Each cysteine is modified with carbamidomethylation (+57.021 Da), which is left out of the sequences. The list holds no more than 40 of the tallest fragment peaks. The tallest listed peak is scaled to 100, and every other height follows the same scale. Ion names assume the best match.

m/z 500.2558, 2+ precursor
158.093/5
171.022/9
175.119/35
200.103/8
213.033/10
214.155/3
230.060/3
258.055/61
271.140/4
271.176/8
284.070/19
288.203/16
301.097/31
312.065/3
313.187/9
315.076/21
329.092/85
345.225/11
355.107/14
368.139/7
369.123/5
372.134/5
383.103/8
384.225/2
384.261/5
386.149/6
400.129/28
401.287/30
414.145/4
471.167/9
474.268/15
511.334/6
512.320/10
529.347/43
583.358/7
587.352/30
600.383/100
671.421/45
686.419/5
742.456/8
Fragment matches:
y1 +R 175.119
y2 +L 288.203
y3 +I 401.287
y4 +Q 529.347
y5 +A 600.383
b3 +[-17.0265]-QCQ 400.129
b4 +A 471.167
y1-NH3 158.093
y2-NH3 271.176
y3-NH3 384.261
y4-H2O 511.334
y4-NH3 512.320
y5-NH3 583.358
b3-NH3 383.103
a3 372.134
QA internal 200.103
AQI internal 313.187
Best candidate: [-17.0265]-QCQAQILR (more likely than not)
Neutral mass: 998.497 Da

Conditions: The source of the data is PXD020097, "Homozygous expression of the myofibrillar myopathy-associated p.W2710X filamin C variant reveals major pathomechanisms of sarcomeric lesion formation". The biological source of the sample is Mus musculus. The sample: material: soleus muscle fiber sarcoplasm, laser-microdissected; extract: tryptic digest. Peptides were produced with trypsin as the protease. MS instrument: Q Exactive.